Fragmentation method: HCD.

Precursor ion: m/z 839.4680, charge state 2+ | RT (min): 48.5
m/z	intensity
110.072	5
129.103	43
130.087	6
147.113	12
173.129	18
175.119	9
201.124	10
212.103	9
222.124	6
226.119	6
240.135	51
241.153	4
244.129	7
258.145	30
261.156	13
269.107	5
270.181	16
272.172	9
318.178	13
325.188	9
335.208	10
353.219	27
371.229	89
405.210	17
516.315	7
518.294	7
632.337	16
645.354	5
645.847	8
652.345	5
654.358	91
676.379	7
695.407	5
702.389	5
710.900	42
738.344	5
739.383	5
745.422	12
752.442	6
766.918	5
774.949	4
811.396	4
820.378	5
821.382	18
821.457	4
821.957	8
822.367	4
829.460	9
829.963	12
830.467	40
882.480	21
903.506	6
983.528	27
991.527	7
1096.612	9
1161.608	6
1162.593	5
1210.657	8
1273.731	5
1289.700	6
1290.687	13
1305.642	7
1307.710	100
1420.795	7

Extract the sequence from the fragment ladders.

The neutral mass calculated from the precursor m/z 839.4680 and charge 2+ is 1676.921 Da.

y ions: C-terminus first, starting mass water plus a proton (19.018):
y1 147.113: +128.095 = K
y2 261.156: +114.043 = N
y3 318.178: +57.022 = G
y4 405.210: +87.032 = S
y5 518.294: +113.084 = L/I
y6 632.337: +114.043 = N
y7 745.422: +113.085 = L/I
y8 882.480: +137.058 = H
y9 983.528: +101.048 = T
y10 1096.612: +113.084 = L/I
y11 1210.657: +114.045 = N
y12 1307.710: +97.053 = P
y13 1420.795: +113.085 = L/I
Between the last y ion and the whole peptide (MH+): 257.13 = a gap, perhaps A + W, or E + K, or R + T

b ladder as read from the N-terminus, with a proton (1.007) as the base:
b2 258.145: +257.138 = a gap, perhaps E + K, or R + T
b3 371.229: +113.084 = L/I
b(n) 695.407: +324.178 = a gap, not read here
b(n) 1273.731: +578.324 = a gap, not read here

Sequence with mass gaps: [257.138 Da]LPNLTHLNLSGNK. Leu and Ile weigh the same, so both are written L.

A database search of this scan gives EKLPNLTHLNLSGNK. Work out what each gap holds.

- EK: calculated 257.138, observed 257.138
Calculated mass 1676.921 Da; observed 1676.921 Da.

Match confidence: very strong
Peak assignments: 1307.710 [y(12)] | 654.358 [y(12)²⁺] | 371.229 [b(3)] | 240.135 [b(2)-H2O] | 129.103 [y(1)-H2O] | 710.900 [y(13)²⁺] | 830.467 [prec-H2O²⁺] | 258.145 [b(2)] | 353.219 [b(3)-H2O] | 983.528 [y(9)] | 882.480 [y(8)] | 173.129 [int LS-CO] | 405.210 [y(4)] | 632.337 [y(6)] | 261.156 [y(2)] | 1290.687 [y(12)-NH3] | 318.178 [y(3)] | 147.113 [y(1)] | 745.422 [y(7)] | 201.124 [int LS] | 1096.612 [y(10)] | 212.103 [int PN] | 325.188 [int LPN] | 645.847 [y(12)-NH3²⁺] | 1210.657 [y(11)] | 1420.795 [y(13)] | 676.379 [int PNLTHL] | 244.129 [y(2)-NH3] | 518.294 [y(5)] | 130.087 [y(1)-NH3] | 1289.700 [y(12)-H2O] | 645.354 [y(12)-H2O²⁺] | 695.407 [b(6)] | 702.389 [y(13)-NH3²⁺] | 110.072 [imm H] | 1273.731 [b(11)] | 774.949 [y(14)²⁺]